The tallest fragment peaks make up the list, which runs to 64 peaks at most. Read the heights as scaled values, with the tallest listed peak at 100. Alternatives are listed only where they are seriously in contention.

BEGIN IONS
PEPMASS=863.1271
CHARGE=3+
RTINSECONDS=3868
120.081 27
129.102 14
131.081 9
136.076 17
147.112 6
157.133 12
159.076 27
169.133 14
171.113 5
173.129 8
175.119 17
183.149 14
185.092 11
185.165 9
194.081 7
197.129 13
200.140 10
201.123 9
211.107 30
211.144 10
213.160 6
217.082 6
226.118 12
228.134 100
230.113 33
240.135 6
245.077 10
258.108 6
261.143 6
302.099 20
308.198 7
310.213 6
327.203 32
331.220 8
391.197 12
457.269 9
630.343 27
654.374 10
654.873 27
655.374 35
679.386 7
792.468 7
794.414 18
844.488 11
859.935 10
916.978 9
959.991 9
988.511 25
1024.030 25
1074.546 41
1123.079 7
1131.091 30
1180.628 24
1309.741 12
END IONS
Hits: {"VQVLTAGSLMGVGDMISQQLVERR": "90%"}
Modifications: none; Calculated monoisotopic mass: 2586.3622 Da; Share of listed intensity explained: 53%; Bond coverage: 11 of 23; Protein match: Mitochondrial inner membrane protein Mpv17 (Mpv17, P19258); Taxon: Mus musculus; Order not shown by the fragments: V1-Q2, S8-L9, G11-D14, M15-E22
Annotation: {"y1": 175.119, "y2": 331.220, "y10^2+": 630.343, "y14^2+": 794.414, "y15^2+": 859.935, "y17^2+": 959.991, "y18^2+": 988.511, "y19^2+": 1024.030, "y20^2+": 1074.546, "y21^2+": 1131.091, "y22^2+": 1180.628, "b2": 228.134, "b3": 327.203, "b2-NH3": 211.107, "a2": 200.140, "int SL-CO": 173.129, "int VL-CO": 185.165, "int SL": 201.123, "int VL": 213.160, "int TAG": 230.113}

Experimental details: Source species: Mus musculus. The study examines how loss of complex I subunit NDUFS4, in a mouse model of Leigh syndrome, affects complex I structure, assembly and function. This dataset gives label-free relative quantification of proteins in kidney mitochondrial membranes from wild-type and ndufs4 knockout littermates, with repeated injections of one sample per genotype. Protein digestion was performed with trypsin. Spectra from Q Exactive HF, fragmentation method HCD.